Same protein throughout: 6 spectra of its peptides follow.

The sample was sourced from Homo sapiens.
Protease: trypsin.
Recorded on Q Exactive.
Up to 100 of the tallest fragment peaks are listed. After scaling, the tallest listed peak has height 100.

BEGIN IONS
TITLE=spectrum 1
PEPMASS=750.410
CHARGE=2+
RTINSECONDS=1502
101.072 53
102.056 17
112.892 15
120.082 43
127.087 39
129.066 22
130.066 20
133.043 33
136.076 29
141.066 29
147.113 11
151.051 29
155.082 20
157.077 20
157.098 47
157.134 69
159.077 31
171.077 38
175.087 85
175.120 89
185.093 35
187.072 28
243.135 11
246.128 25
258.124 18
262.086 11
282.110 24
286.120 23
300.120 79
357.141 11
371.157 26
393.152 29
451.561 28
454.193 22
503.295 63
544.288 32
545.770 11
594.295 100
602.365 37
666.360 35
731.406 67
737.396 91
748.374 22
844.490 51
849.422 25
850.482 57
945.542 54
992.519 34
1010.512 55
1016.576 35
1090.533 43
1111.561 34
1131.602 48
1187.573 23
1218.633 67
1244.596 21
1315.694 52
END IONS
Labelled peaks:
y_1: 175.120
int PSD: 300.120
a_2: 157.134
y_6: 731.406
y_11: 1218.633
y_4: 503.295
y_8: 945.542
imm. Q: 101.072
y_12: 1315.694
y_7: 844.490
y_10: 1131.602
y_5: 602.365
y_9: 1016.576
int PSDA: 371.157
int PSD-H2O: 282.110
imm. E: 102.056
Likeliest peptide: AIPSDATLEVQSLR [99%]

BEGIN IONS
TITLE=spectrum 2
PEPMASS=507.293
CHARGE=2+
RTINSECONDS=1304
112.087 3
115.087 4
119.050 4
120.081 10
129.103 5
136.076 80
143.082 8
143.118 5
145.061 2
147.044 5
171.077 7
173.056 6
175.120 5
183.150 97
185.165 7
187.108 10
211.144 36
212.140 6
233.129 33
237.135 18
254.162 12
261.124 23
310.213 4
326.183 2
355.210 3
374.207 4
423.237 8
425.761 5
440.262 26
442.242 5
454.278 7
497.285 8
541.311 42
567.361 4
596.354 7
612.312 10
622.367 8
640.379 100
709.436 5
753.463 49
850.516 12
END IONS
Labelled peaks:
y_6: 640.379
int PI-CO: 183.150
imm. Y: 136.076
y_7: 753.463
y_5: 541.311
int PI: 211.144
a_2: 233.129
y_4: 440.262
b_2: 261.124
y_8: 850.516
int PR: 254.162
y_2: 187.108
y_4-NH3: 423.237
y_6-H2O: 622.367
int VTPR: 454.278
y_8 2+: 425.761
b_3: 374.207
int PIV: 310.213
imm. R-NH3: 112.087
int TPR: 355.210
y_3-NH3: 326.183
Likeliest peptide: YPIVTPRPA [99%]

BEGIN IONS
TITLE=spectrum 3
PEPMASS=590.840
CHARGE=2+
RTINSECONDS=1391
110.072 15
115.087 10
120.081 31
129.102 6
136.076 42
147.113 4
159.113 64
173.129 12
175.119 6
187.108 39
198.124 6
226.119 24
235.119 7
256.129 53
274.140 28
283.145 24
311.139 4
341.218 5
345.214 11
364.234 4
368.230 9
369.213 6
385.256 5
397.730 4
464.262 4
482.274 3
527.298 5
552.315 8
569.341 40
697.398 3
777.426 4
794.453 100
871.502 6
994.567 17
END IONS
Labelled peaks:
y_7: 794.453
a_2: 159.113
b_3-H2O: 256.129
y_5: 569.341
b_2: 187.108
b_3: 274.140
int PQ: 226.119
y_9: 994.567
y_3-NH3: 368.230
y_5-NH3: 552.315
y_1: 175.119
b_4-H2O: 369.213
int PQ-CO: 198.124
y_3: 385.256
y_7 2+: 397.730
y_7-NH3: 777.426
y_6: 697.398
Likeliest peptide: SVSIPQPSPLR [99%]

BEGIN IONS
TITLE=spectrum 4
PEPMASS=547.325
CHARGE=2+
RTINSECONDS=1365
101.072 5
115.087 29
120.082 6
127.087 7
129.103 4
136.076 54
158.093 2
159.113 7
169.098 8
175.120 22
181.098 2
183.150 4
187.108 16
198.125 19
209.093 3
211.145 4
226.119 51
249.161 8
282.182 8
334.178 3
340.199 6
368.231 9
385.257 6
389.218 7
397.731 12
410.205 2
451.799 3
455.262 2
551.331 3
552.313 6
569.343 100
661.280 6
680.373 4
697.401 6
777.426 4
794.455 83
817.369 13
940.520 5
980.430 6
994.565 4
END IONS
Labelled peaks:
y_5: 569.343
y_7: 794.455
int PQ: 226.119
y_1: 175.120
int PQ-CO: 198.125
b_2: 187.108
y_7 2+: 397.731
y_3-NH3: 368.231
b_2-H2O: 169.098
b_3-H2O: 282.182
y_7-NH3 2+: 389.218
a_2: 159.113
y_3: 385.257
y_6: 697.401
y_5-NH3: 552.313
y_6-H2O 2+: 340.199
imm. Q: 101.072
y_6-NH3: 680.373
y_7-NH3: 777.426
int IP-CO: 183.150
y_9: 994.565
int IP: 211.145
y_5-H2O: 551.331
int PQPS: 410.205
y_1-NH3: 158.093
y_4-NH3: 455.262
Likeliest peptide: VSIPQPSPLR [99%]

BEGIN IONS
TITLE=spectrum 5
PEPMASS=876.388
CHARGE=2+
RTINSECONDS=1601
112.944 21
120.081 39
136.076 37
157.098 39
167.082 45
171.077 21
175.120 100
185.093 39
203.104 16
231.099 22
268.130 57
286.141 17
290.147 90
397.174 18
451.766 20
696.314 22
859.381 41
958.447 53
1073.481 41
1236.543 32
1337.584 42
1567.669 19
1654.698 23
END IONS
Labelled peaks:
y_1: 175.120
y_2: 290.147
b_3-H2O: 268.130
y_7: 958.447
b_2-H2O: 167.082
y_10: 1337.584
y_8: 1073.481
y_6: 859.381
a_2: 157.098
b_2: 185.093
imm. F: 120.081
imm. Y: 136.076
y_9: 1236.543
y_13: 1654.698
int TE: 231.099
y_5: 696.314
y_12: 1567.669
b_4-H2O: 397.174
b_3: 286.141
int TE-CO: 203.104
Likeliest peptide: PSTETYDVYC[Carbamidomethyl]FVDR [99%]

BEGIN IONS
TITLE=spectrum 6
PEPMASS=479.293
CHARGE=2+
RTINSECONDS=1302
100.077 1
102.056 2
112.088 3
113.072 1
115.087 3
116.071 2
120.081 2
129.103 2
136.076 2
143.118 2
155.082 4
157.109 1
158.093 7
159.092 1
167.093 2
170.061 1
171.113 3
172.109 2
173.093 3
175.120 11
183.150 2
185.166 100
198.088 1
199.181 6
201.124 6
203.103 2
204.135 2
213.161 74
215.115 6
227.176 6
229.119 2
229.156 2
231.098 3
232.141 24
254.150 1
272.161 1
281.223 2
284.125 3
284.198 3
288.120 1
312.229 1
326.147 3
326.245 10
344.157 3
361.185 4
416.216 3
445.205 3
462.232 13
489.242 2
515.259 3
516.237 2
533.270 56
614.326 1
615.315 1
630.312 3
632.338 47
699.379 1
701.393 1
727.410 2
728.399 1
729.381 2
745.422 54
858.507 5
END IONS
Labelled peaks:
a_2: 185.166
b_2: 213.161
y_5: 533.270
y_7: 745.422
y_6: 632.338
y_2: 232.141
y_4: 462.232
y_1: 175.120
b_3: 326.245
y_1-NH3: 158.093
int LL-CO: 199.181
int LL: 227.176
y_2-NH3: 215.115
y_8: 858.507
y_3: 361.185
int AT-H2O: 155.082
imm. R-NH3: 112.088
y_4-NH3: 445.205
y_3-NH3: 344.157
int VA: 171.113
int TE: 231.098
int LVA: 284.198
int AT: 173.093
y_5-H2O: 515.259
int TE-CO: 203.103
y_7-H2O: 727.410
imm. E: 102.056
int VA-CO: 143.118
y_6-NH3: 615.315
y_7-NH3: 728.399
y_6-H2O: 614.326
int TEG: 288.120
int VAT-H2O: 254.150
y_1-H2O: 157.109
int VAT: 272.161
Likeliest peptide: VLLVATEGR [99%]

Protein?
Aggrecan core protein (ACAN, P16112).